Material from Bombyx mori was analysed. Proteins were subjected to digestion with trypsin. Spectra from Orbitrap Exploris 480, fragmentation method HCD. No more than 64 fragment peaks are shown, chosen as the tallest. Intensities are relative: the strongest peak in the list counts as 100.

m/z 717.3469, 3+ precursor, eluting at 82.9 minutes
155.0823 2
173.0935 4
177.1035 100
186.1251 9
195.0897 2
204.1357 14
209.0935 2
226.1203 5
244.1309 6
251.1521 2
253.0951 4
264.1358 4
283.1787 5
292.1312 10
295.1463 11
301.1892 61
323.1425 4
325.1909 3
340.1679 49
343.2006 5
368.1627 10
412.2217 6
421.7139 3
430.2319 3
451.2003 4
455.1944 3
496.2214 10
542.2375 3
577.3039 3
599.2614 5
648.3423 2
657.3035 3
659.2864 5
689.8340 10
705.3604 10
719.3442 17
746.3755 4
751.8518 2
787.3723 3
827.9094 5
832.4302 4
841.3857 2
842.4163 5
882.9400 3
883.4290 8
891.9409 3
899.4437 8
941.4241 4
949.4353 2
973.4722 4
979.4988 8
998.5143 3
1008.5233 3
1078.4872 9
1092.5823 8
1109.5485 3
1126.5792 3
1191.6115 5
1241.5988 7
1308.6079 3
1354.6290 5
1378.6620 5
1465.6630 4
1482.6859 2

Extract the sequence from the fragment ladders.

The precursor appears at m/z 717.3469 with charge 3+; its neutral mass is 2149.019 Da.

Take water plus a proton (19.018) as the start and read the y series from the C-terminus:
y2 204.1357: +185.1179 = tentatively G + K, order unknown
y3 301.1892: +97.0535 = P
y4 430.2319: +129.0427 = E
y5 577.3039: +147.0720 = F
y6 648.3423: +71.0384 = A
y7 705.3604: +57.0181 = G
y8 842.4163: +137.0559 = H
y9 899.4437: +57.0274 = G
y10 998.5143: +99.0706 = V
y11 1126.5792: +128.0649 = Q
y12 1241.5988: +115.0196 = D
y13 1378.6620: +137.0632 = H
From the end of the y ladder to the whole peptide (MH+): 771.36 = unidentified residues

b fragments, read from the N-terminus, starting with one proton (1.007):
b ion 368.1627: +367.1554 = unidentified residues
b ion 496.2214: +128.0587 = Q
b ion 659.2864: +163.0650 = Y
b ion 1308.6079: +649.3215 = unidentified residues

The complement of y 1378.6620 lies 113.09 from b 659.2864: L/I

Putting the steps together: <367.1554>QYLHDQVGHGAFEP<185.1179>. This is not a full sequence. Read L as L or I.

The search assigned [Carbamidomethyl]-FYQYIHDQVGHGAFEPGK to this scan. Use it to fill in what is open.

[Carbamidomethyl]-FY weighs 367.153, for the gap of 367.1554.
GK weighs 185.116, for the gap of 185.1179.
Its calculated mass is 2149.002 Da, and the precursor gives 2149.019.

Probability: 85%
Peaks accounted for:
y2 204.1357
y3 301.1892
y4 430.2319
y5 577.3039
y6 648.3423
y7 705.3604
y8 842.4163
y8^2+ 421.7139
y9 899.4437
y10 998.5143
y11 1126.5792
y12 1241.5988
y13 1378.6620
y13^2+ 689.8340
y14^2+ 746.3755
y15^2+ 827.9094
y16^2+ 891.9409
y17^2+ 973.4722
b2 368.1627
b3 496.2214
b4 659.2864
b10 1308.6079
b12^2+ 751.8518
b13^2+ 787.3723
y2-18 186.1251
y3-18 283.1787
y4-18 412.2217
y11-17 1109.5485
y16-18^2+ 882.9400
y16-17^2+ 883.4290
a1 177.1035
a2 340.1679
PG internal 155.0823
GH internal 195.0897
IH internal 251.1521
HD internal 253.0951
YQ-28 internal 264.1358
YQ internal 292.1312
YQY internal 455.1944